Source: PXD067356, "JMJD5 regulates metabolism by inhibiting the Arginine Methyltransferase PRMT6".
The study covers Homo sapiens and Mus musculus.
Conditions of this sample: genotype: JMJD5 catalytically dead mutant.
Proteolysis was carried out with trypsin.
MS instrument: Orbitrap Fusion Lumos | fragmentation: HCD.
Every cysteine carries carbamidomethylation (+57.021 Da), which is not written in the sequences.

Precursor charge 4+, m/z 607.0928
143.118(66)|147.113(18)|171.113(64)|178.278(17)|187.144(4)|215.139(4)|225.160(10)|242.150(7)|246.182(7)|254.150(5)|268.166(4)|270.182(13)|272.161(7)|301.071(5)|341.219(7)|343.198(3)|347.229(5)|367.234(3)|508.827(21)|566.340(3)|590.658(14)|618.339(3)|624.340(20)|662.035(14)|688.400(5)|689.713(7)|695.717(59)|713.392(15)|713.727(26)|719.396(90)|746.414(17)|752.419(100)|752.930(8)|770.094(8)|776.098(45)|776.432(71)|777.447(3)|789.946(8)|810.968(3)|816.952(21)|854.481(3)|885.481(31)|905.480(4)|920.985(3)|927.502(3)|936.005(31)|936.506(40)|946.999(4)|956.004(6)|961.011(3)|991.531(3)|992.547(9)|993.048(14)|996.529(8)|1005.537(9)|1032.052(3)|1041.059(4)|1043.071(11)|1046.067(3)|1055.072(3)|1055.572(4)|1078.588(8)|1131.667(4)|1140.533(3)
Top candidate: VAVATLTHEQMIDLLRTSVTVK, almost certain
Error: +0.4 ppm
Matched intensity: 70%
Bond coverage: 14 of 21
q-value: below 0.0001
Observed mass: 2424.342 Da
Order not shown by the fragments: E9-Q10, M11-I12, L14-V19
Annotation: y19 3+ = 719.396, y21 3+ isotope = 776.432, a2 = 143.118, b2 = 171.113, y18 3+ = 695.717, y21 3+ = 776.098, y16 2+ isotope = 936.506, y16 2+ = 936.005, y15 2+ = 885.481, y14 2+ = 816.952, y9 2+ = 508.827, y16 3+ = 624.340, y1 = 147.113, y17 3+ = 662.035, y17 2+ isotope = 993.048, y15 3+ = 590.658, b3 = 270.182, y18 2+ = 1043.071, y17 2+ = 992.547, y19 2+ = 1078.588, b4 = 341.219, internal VAT = 272.161, internal AVA = 242.150, y2 = 246.182, y3 = 347.229, internal VAT-H2O = 254.150, y12 2+ = 688.400, y4-NH3 2+ = 215.139, y10 = 1131.667, y10 2+ = 566.340, internal AVAT = 343.198